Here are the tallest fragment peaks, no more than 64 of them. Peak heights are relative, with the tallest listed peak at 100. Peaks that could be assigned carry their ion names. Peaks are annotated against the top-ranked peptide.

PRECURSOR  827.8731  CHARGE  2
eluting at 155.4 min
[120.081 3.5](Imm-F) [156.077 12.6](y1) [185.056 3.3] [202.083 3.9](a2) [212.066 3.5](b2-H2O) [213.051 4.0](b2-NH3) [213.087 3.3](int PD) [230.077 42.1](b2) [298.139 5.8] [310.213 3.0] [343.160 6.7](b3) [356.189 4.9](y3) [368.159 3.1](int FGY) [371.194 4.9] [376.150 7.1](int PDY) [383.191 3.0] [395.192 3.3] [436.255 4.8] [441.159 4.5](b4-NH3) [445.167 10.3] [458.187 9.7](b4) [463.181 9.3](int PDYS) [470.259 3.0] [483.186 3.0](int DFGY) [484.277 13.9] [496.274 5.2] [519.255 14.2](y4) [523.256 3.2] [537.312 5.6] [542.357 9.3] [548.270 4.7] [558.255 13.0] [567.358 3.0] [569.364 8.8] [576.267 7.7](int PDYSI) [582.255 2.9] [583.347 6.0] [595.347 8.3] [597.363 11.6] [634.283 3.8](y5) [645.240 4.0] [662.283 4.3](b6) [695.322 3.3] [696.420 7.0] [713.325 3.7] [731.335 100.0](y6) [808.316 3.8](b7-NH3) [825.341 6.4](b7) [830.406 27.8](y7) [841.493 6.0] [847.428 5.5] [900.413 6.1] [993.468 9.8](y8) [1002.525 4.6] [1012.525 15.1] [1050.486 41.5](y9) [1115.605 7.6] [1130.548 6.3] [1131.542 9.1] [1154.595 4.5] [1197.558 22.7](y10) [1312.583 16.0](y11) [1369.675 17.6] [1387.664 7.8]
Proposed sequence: DNIDFGYVPDYSIH (prob. 99%)
PTMs: none
Molecular formula: C76H103N17O25
Precursor error: +0.3 ppm
Bond coverage: 11 of 13
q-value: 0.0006
Precursor neutral mass: 1653.732 Da
Cleavage: one end was not made by the enzyme

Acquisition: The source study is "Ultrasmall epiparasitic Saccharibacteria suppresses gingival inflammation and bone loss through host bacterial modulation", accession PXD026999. In terms of species, the sample is from Schaalia odontolytica. Experimental condition: material: cell wall; medium: brain heart infusion (BHI) broth; time: 24 h growth; extract: mutanolysin-released cell wall proteins. The digest was prepared with trypsin. Instrument for these spectra: Orbitrap Fusion.